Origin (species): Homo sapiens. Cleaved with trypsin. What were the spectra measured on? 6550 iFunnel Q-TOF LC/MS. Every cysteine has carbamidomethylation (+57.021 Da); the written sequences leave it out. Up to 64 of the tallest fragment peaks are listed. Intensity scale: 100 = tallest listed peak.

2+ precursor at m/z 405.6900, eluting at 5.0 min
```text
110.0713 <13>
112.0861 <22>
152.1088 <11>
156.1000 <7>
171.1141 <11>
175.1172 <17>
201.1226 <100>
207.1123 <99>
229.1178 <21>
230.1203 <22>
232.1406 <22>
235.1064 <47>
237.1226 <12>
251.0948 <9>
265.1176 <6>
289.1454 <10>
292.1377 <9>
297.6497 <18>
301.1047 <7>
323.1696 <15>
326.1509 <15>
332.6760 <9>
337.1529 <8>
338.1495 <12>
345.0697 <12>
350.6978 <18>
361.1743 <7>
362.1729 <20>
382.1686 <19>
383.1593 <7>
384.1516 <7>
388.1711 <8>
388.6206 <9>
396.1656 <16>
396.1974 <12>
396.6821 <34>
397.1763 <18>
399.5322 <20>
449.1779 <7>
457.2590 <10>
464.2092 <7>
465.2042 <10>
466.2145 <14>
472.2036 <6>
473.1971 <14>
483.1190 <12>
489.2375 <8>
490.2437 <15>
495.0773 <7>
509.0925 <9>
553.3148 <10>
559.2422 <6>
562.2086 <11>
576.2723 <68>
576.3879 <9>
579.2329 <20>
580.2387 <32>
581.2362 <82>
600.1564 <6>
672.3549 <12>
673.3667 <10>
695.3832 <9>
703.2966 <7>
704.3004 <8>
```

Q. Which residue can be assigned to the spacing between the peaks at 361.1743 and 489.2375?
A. The peaks are 128.0632 apart, matching glutamine (Q) with residue mass 128.0586.

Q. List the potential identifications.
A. {"SFSQEGR": "95%"}

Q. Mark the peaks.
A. y1 +R = 175.1172; y2 +G = 232.1406; y3 +E = 361.1743; y4 +Q = 489.2375; y5 +S = 576.2723; y6²⁺ +F = 362.1729; b2 +SF = 235.1064; b5 +SQE = 579.2329; y4-NH3 = 472.2036; y5-NH3 = 559.2422; b5-NH3 = 562.2086; a2 = 207.1123; prec-H2O²⁺ = 396.6821; prec-NH3²⁺ = 397.1763; imm. R-NH3 = 112.0861

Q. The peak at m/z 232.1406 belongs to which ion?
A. Ion: y2. m/z: 232.1406. Corresponds to the last 2 residues (GR), charge 1+.

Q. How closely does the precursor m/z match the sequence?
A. Using the theoretical m/z of 405.6907, one obtains an error of -1.6 ppm.